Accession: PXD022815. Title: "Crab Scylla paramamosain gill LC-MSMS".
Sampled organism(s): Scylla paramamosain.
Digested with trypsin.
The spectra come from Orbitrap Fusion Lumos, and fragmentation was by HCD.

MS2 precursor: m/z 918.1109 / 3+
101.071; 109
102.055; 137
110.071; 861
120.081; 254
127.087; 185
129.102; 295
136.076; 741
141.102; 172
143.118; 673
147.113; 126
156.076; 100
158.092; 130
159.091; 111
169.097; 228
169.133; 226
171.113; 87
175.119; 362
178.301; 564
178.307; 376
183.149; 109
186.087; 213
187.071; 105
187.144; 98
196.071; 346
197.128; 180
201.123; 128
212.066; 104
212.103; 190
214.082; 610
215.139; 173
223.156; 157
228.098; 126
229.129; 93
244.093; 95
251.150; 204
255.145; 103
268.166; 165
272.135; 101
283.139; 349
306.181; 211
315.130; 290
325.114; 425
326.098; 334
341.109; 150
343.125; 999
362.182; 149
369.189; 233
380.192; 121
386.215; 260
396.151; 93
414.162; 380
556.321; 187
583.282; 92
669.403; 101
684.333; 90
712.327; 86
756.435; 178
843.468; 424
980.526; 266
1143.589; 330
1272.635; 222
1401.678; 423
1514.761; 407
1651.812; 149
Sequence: [Formyl]-ANEALTSGSELHLEEYHSSLGLPNR (prob. 90%)
Modifications: formylation on the N-terminus
Molecular formula: C117H182N34O43
Calculated mass: 2751.3100 Da
Intensity explained: 73%
Backbone bonds with an ion: 15 of 24
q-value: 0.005
From protein: Hemocyanin subunit 2 (A0A0U1ZZD3)
Peak annotations:
102.06 imm E
110.07 imm H
136.08 imm Y
143.12 internal LG-CO
158.09 y1-NH3+
171.11 internal LG
175.12 y1+
186.09 a2+
187.14 internal LT-CO
196.07 b2-H2O+
197.13 internal LT-H2O
201.12 internal SL
212.10 internal PN
214.08 b2+
215.14 internal LT
223.16 internal LH-CO
244.09 internal NE
251.15 internal LH
268.17 internal GLP
272.14 y2-NH3+
315.13 a3+
325.11 b3-H2O+
326.10 b3-NH3+
343.13 b3+
362.18 internal ELH-H2O
369.19 y3-NH3+
380.19 internal ELH
386.22 y3+
396.15 b4-H2O+
414.16 b4+
556.32 y5+
669.40 y6+
756.44 y7+
843.47 y8+
980.53 y9+
1143.59 y10+
1272.64 y11+
1401.68 y12+
1514.76 y13+
1651.81 y14+